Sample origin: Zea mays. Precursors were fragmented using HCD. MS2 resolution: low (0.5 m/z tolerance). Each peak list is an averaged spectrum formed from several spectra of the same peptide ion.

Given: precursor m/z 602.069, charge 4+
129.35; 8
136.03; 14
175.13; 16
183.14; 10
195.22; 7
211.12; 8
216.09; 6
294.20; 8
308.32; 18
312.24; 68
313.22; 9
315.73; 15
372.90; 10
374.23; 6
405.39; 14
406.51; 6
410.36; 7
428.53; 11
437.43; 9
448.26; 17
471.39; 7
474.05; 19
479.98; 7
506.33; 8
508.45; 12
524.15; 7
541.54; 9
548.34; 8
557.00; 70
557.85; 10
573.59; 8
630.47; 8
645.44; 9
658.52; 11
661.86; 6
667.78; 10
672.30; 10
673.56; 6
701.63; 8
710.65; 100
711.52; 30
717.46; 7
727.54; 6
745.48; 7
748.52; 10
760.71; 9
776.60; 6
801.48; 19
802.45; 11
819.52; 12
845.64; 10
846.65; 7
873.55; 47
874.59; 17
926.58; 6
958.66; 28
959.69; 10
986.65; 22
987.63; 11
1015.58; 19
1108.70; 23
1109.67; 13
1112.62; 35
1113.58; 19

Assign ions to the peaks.
175.13 (y(1) +R) | 312.24 (y(2) +H) | 672.30 (y(5) +MND) | 819.52 (y(6) +F) | 1015.58 (y(8) +PV) | 508.45 (y(8)++) | 1112.62 (y(9) +P) | 557.00 (y(9)++) | 661.86 (y(11)++ +PL) | 710.65 (y(12)++ +P) | 474.05 (y(12)+++) | 448.26 (b(3) +YRQ) | 658.52 (b(5) +PL) | 745.48 (b(6) +S) | 873.55 (b(7) +Q) | 437.43 (b(7)++) | 986.65 (b(8) +L) | 294.20 (y(2)-H2O) | 801.48 (y(6)-H2O) | 701.63 (y(12)-H2O++) | 727.54 (b(6)-H2O) | 630.47 (a(5)) | 717.46 (a(6)) | 958.66 (a(8)) | 987.63 (b(8) 13C) | 1113.58 (y(9) 13C)

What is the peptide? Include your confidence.
YRQPLSQLPPLPPVFMNDHR
Confidence in the match: 99%

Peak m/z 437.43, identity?
mz=437.43; ion=b(7)++; description=the first 7 residues (YRQPLSQ), charge 2+

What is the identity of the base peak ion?
Peak m/z 710.65 -> y(12)++: the last 12 residues (PPLPPVFMNDHR), charge 2+.